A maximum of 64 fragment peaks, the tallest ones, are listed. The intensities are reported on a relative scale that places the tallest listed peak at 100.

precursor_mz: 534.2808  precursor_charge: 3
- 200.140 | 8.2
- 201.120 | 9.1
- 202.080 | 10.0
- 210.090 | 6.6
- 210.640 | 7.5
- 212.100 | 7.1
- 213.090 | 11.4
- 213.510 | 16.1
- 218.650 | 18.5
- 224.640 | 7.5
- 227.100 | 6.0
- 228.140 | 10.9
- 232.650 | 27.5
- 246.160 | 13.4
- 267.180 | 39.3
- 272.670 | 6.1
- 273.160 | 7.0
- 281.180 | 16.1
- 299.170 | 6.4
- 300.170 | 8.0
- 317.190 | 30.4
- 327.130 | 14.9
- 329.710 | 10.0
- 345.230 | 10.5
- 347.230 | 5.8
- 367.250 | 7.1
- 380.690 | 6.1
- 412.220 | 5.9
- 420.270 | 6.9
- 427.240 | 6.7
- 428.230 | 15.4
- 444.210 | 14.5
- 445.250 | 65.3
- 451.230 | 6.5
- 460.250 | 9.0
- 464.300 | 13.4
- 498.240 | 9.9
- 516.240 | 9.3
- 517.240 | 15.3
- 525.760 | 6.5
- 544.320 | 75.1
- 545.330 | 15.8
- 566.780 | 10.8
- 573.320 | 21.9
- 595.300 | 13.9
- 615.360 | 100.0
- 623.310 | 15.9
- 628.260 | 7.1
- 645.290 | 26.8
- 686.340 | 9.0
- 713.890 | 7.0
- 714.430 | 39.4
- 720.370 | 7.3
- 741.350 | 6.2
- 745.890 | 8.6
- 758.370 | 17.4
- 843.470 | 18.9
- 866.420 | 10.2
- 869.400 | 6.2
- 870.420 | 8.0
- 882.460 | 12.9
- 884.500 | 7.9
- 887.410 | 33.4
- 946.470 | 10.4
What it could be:
- NSGKEEIEVAVQAAR	almost certain
PTMs: none
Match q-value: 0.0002
Peptide ends: one end was not made by the enzyme
Residues the ladder does not order: N1-S2, G3-E5, A14-R15
Fragment ions:
615.360 y6
544.320 y5
445.250 y4
714.430 y7
887.410 b8
317.190 y3
645.290 b6
843.470 y8
758.370 b7
428.230 y4-NH3
444.210 b8^2
246.160 y2
202.080 b2
498.240 b5-H2O
516.240 b5
300.170 y3-NH3
628.260 b6-NH3
427.240 y4-H2O
299.170 AVQ internal
741.350 b7-NH3
869.400 b8-H2O

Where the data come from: Material from Rattus norvegicus was analysed. The digest was prepared with trypsin. Source instrument: Q Exactive HF-X.